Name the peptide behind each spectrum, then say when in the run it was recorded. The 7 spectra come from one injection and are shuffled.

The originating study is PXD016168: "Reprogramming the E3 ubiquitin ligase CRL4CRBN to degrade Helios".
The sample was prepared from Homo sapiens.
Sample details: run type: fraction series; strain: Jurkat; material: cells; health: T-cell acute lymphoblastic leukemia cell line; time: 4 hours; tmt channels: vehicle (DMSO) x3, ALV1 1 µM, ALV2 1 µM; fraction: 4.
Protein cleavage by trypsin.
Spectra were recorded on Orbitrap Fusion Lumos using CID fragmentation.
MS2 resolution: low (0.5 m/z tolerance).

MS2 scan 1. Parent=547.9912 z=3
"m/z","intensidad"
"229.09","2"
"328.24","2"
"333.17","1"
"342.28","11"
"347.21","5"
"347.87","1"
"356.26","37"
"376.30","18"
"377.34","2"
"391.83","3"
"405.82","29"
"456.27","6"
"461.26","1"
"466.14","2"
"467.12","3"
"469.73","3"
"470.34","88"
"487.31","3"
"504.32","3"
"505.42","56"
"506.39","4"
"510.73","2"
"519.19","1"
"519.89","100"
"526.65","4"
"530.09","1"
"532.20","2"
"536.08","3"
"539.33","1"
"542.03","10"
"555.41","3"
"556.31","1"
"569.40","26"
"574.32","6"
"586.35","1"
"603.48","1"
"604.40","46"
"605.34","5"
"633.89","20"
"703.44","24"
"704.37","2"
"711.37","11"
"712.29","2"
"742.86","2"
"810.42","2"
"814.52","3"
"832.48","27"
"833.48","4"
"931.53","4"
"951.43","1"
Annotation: 376.30: y1 +K(+229.16), 505.42: y2 +E, 604.40: y3 +V, 703.44: y4 +V, 832.48: y5 +E, 931.53: y6 +V, 574.32: b4, 711.37: b5 +H, 356.26: b5^2, 810.42: b6 +V, 405.82: b6^2, 470.34: b7^2 +E, 519.89: b8^2 +V, 633.89: b10^2 +VE, 814.52: y5-H2O, 347.21: b5-H2O^2, 569.40: b9^2 or y8-H2O^2, 542.03: parent-H2O^3, 377.34: y1 M+1, 506.39: y2 M+1, 605.34: y3 M+1, 704.37: y4 M+1, 712.29: b5 M+1, 833.48: y5 M+1
Proposed peptide: (+229.16)-GLSSHVEVVEK(+229.16) - confident, 99%
Elution time: 43.3 minutes

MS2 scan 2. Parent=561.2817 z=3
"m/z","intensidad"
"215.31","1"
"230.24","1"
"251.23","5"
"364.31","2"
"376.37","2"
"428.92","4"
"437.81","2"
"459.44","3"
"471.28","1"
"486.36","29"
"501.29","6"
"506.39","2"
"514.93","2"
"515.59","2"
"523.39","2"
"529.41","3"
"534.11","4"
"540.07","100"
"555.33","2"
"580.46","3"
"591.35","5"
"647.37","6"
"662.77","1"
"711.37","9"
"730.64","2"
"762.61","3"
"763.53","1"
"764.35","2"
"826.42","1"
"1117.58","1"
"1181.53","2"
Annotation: 376.37: y1 +K(+229.16), 523.39: y2 +M(+15.99), 711.37: y4 +GM, 826.42: y5 +D, 1181.53: y8 +PEE, 591.35: y8^2, 501.29: b2 +(+229.16)-RD, 251.23: b2^2, 364.31: b4^2 +PE, 428.92: b5^2 +E, 486.36: b6^2 +D, 514.93: b7^2 +G, 555.33: parent-H2O^3
Proposed peptide: (+229.16)-RDPEEDGMM(+15.99)K(+229.16) - confident, 98%
Elution time: 15.9 minutes

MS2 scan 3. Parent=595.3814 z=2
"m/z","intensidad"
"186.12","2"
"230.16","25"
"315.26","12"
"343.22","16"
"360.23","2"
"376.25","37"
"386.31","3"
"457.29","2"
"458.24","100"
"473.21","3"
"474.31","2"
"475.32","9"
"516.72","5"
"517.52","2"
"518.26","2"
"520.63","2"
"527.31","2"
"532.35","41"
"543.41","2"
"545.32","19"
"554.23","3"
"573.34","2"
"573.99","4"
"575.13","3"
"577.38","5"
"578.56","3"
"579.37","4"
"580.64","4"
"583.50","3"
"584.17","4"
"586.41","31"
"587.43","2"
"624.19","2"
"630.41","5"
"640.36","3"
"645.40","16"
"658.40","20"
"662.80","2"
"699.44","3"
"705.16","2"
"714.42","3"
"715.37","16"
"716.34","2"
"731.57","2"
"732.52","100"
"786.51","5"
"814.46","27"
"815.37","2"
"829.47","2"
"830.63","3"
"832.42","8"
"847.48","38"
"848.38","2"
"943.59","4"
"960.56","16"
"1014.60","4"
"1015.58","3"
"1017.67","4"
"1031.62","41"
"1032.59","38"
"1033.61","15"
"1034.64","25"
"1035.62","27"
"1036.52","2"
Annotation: 376.25: y1 +K(+229.16), 475.32: y2 +V, 532.35: y3 +G, 645.40: y4 +L, 732.52: y5 +S, 847.48: y6 +D, 343.22: b1 +(+229.16)-L, 458.24: b2 +D, 545.32: b3 +S, 658.40: b4 +L, 715.37: b5 +G, 814.46: b6 +V, 457.29: y2-H2O, 714.42: y5-H2O, 829.47: y6-H2O, 527.31: b3-H2O, 640.36: b4-H2O, 315.26: a1, 630.41: a4, 786.51: a6, 586.41: parent-H2O^2, 716.34: b5 M+1, 815.37: b6 M+1, 848.38: y6 M+1
Proposed peptide: (+229.16)-LDSLGVK(+229.16) - confident, 99%
Elution time: 76.3 minutes

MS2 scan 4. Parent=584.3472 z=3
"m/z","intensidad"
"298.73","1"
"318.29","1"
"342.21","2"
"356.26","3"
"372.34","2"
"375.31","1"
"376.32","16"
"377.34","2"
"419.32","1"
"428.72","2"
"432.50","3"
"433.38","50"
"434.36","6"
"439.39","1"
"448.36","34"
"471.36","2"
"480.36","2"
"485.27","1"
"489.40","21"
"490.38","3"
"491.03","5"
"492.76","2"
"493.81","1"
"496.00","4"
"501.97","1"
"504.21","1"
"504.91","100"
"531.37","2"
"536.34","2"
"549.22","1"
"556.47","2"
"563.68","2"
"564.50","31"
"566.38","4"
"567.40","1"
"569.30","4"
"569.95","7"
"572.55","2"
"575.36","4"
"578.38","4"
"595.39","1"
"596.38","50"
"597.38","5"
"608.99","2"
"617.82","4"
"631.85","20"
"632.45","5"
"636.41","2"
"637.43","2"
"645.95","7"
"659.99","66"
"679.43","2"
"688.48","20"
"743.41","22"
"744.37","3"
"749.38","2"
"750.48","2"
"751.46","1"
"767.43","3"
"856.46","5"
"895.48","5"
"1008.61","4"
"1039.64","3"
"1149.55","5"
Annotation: 376.32: y1 +K(+229.16), 433.38: y2 +G, 596.38: y3 +Y, 743.41: y4 +F, 372.34: y4^2, 856.46: y5 +L, 428.72: y5^2, 767.43: b5, 895.48: b6 +Q, 448.36: b6^2, 1008.61: b7 +L, 504.91: b7^2, 659.99: b9^2 +FY, 688.48: b10^2 +G, 569.30: b8-H2O^2, 377.34: y1 M+1, 434.36: y2 M+1, 597.38: y3 M+1, 744.37: y4 M+1
Proposed peptide: (+229.16)-HLSSLQLFYGK(+229.16) - confident, 99%
Elution time: 116.6 minutes

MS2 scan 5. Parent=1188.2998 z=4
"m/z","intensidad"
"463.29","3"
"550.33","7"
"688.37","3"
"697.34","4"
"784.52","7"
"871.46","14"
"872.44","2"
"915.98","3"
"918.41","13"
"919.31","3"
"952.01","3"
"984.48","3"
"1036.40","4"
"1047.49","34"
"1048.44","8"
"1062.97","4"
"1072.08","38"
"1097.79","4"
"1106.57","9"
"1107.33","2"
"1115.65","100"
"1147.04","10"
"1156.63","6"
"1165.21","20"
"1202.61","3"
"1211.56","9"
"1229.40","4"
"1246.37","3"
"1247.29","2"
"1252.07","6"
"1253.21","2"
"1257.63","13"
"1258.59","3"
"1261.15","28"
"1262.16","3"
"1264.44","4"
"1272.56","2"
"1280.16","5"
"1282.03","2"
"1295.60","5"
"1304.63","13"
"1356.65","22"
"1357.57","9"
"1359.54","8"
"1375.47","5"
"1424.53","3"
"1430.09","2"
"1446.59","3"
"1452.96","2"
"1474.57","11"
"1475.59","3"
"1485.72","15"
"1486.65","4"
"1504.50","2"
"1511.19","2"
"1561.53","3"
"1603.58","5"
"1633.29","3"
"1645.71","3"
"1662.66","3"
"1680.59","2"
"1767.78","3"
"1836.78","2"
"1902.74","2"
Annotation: 463.29: y2 +SK(+229.16), 550.33: y3 +S, 697.34: y4 +F, 784.52: y5 +S, 871.46: y6 +S, 984.48: y7 +I, 1156.63: y9 +GD, 915.98: y17^2, 1072.08: y20^2 +PSQ, 1115.65: y21^2 +S, 1165.21: y22^2 +V, 1280.16: y24^2 +TE, 1633.29: y29^2, 688.37: b4, 918.41: b6 +TE, 1047.49: b7 +E, 1257.63: b9 +PI, 1356.65: b10 +V, 1485.72: b11 +E, 1645.71: b12 +C(+57.02), 1902.74: b14 +QE, 1147.04: b17^2 +C(+57.02)ET, 1211.56: b18^2 +E, 1261.15: b19^2 +V, 1304.63: b20^2 +S, 1511.19: b24^2, 1062.97: y20-H2O^2, 1106.57: y21-H2O^2, 1295.60: b20-H2O^2, 872.44: y6 M+1, 919.31: b6 M+1, 1048.44: b7 M+1, 1258.59: b9 M+1, 1357.57: b10 M+1, 1486.65: b11 M+1
Proposed peptide: (+229.16)-VTEETEEPIVEC(+57.02)QEC(+57.02)ETEVSPSQTGGSSGDLGDISSFSSK(+229.16) - confident, 99%
Elution time: 145.0 minutes

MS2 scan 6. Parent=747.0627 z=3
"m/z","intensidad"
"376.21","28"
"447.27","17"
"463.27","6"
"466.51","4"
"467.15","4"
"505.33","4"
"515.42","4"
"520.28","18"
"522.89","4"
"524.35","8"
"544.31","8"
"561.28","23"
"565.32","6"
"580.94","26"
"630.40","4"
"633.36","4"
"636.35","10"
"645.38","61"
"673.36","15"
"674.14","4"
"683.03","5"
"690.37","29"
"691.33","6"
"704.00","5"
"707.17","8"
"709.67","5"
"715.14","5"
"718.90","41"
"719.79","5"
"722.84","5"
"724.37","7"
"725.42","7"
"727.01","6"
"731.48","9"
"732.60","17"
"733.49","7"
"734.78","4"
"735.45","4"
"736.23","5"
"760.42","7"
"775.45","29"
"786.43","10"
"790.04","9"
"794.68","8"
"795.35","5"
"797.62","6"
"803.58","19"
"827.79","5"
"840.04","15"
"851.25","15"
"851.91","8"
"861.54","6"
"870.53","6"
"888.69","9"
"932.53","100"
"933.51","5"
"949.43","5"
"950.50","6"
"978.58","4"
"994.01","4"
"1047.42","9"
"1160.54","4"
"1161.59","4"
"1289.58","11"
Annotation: 376.21: y1 +K(+229.16), 447.27: y2 +A, 561.28: y3 +N, 690.37: y4 +E, 803.58: y5 +L, 950.50: y6 +F, 888.69: y14^2, 565.32: b3 +(+229.16)-SM(+15.99)T, 861.54: b6 +PAQ, 1047.42: b8 +AD, 524.35: b8^2, 1160.54: b9 +L, 580.94: b9^2, 1289.58: b10 +E, 645.38: b10^2, 718.90: b11^2 +F, 775.45: b12^2 +L, 840.04: b13^2 +E, 544.31: y3-NH3, 673.36: y4-NH3, 786.43: y5-NH3, 636.35: b10-H2O^2, 932.53: b15^2 or b7, 691.33: y4 M+1
Proposed peptide: (+229.16)-SM(+15.99)TPAQADLEFLENAK(+229.16) - confident, 99%
Elution time: 150.0 minutes

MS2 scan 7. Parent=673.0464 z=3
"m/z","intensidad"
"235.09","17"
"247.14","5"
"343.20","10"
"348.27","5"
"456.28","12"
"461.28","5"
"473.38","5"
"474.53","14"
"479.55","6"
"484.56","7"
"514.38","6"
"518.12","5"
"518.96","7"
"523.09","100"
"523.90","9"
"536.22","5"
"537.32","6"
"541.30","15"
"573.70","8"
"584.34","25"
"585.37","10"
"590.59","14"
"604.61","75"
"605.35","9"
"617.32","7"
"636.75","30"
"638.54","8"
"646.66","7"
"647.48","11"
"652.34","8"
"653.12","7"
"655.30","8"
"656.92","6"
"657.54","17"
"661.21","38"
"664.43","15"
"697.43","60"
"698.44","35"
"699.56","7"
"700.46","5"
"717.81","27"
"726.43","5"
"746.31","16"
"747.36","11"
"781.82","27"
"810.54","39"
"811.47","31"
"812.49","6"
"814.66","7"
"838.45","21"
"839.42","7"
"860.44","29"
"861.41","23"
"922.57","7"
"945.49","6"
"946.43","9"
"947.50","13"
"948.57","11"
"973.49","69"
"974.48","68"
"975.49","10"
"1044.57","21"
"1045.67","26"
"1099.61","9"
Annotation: 343.20: y3 +PAR, 456.28: y4 +L, 584.34: y5 +Q, 697.43: y6 +L, 810.54: y7 +I, 947.50: y8 +H, 474.53: y8^2, 1044.57: y9 +P, 523.09: y9^2, 636.75: y12^2 +GGL, 814.66: y15^2 +QVE, 518.12: b2 +(+229.16)-C(+57.02)Q, 617.32: b3 +V, 746.31: b4 +E, 860.44: b6 +GG, 973.49: b7 +L, 604.61: b9^2 +PH, 661.21: b10^2 +I, 717.81: b11^2 +L, 781.82: b12^2 +Q, 838.45: b13^2 +L, 945.49: a7, 585.37: y5 M+1, 698.44: y6 M+1
Proposed peptide: (+229.16)-C(+57.02)QVEGGLPHILQLPAR - confident, 99%
Elution time: 116.6 minutes